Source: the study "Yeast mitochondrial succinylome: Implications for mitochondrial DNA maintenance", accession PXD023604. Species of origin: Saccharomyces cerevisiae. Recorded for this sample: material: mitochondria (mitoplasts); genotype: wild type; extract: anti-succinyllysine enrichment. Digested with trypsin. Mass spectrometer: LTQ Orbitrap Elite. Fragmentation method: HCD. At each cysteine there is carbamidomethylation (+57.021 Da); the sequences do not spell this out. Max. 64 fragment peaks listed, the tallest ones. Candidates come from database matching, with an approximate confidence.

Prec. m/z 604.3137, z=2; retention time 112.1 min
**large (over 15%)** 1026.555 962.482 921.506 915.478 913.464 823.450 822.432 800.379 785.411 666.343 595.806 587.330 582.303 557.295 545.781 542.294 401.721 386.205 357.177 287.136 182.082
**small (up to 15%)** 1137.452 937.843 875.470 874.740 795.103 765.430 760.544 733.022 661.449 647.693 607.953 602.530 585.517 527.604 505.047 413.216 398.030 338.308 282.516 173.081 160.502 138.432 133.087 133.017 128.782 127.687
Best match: VGAEISK[Succinyl]QIY, probability 90%
PTMs: succinylation on K7; Molecular formula: C54H86N12O19; Calculated monoisotopic mass: 1206.6132 Da; Error: -0.3 ppm; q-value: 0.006; Protein match: ATP synthase subunit g, mitochondrial (ATP20, Q12233); Position in protein: 29-38; Taxon: Saccharomyces cerevisiae; Precursor neutral mass: 1206.613 Da; Peptide ends: one end was not made by the enzyme; Order not fixed by the main ion series: V1-E4, I5-S6
Fragment assignments:
182.082	y1
357.177	b4
557.295	b6
785.411	b7
913.464	b8
1026.555	b9
962.482	y7-H2O
545.781	y9-H2O²⁺
595.806	p-NH3²⁺